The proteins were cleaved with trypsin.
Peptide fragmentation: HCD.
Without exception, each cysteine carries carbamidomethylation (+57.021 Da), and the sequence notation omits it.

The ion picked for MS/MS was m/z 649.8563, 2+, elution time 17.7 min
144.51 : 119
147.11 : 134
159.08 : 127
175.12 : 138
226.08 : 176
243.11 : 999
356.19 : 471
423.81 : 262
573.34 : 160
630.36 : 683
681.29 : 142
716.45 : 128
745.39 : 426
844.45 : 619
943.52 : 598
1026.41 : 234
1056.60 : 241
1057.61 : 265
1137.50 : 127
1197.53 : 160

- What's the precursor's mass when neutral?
  1297.698 Da, which is the difference m/z − 1.00728 multiplied by 2.

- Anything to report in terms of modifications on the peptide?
  No, none to report.

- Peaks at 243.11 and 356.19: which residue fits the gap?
  It works out to 113.08, which fits leucine or isoleucine (L/I) (residue mass 113.08).

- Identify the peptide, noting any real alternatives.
  NQLVVDGPSKGGK
Chance of being right: 0.99

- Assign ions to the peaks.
  147.11 y1 +K, 573.34 y6, 630.36 y7 +G, 745.39 y8 +D, 844.45 y9 +V, 943.52 y10 +V, 1056.60 y11 +L, 243.11 b2 +NQ, 356.19 b3 +L, 226.08 b2-NH3

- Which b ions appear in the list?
  b2 and b3.